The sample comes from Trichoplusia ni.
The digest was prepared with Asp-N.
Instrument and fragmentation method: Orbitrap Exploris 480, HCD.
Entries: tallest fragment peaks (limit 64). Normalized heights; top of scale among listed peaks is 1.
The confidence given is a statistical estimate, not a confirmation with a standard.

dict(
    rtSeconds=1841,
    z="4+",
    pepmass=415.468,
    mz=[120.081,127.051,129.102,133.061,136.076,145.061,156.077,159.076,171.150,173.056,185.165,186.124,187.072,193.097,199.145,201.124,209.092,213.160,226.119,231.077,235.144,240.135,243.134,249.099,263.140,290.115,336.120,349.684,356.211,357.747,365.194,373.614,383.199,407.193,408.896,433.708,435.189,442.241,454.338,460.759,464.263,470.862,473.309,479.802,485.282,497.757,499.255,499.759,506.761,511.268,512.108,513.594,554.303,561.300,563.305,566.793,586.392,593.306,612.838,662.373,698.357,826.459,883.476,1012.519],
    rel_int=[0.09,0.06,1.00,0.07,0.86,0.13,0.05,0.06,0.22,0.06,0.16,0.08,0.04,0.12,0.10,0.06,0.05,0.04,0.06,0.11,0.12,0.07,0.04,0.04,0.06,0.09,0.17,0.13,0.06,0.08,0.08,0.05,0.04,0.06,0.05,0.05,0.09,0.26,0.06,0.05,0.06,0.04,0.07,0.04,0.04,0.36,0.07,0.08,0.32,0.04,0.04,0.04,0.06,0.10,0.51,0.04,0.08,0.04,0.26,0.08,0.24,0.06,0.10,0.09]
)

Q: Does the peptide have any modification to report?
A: No.

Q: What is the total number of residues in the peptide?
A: It contains 14 residues.

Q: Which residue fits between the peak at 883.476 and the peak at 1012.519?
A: Subtraction gives 129.043, which matches the residue mass of glutamate (E) (129.043).

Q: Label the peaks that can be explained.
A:
y4 561.300
y5 698.357
y5²⁺ 349.684
y6 826.459
y7 883.476
y7²⁺ 442.241
y8 1012.519
y8²⁺ 506.761
y9²⁺ 563.305
y10²⁺ 612.838
y10³⁺ 408.896
y11²⁺ 662.373
b2 173.056
b3 336.120
b4 435.189
y1-H2O 129.102
y8-H2O²⁺ 497.757
y9-H2O²⁺ 554.303
a2 145.061
a4 407.193
int(EG-CO) 159.076
int(VV-CO) 171.150
int(VI-CO) 185.165
int(GK) 186.124
int(EG) 187.072
int(VV) 199.145
int(VI) 213.160
int(YV-CO) 235.144
int(IE) 243.134
int(YV) 263.140
Imm-Y 136.076

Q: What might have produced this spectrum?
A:
1. DGYVVIEGKHEERK	very high

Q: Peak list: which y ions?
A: y4, y5, y6, y7, y8, y9, y10 and y11.

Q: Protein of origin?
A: Protein lethal(2)essential for life-like (LOC113496127, A0A7E5VS07), residues 92 to 105.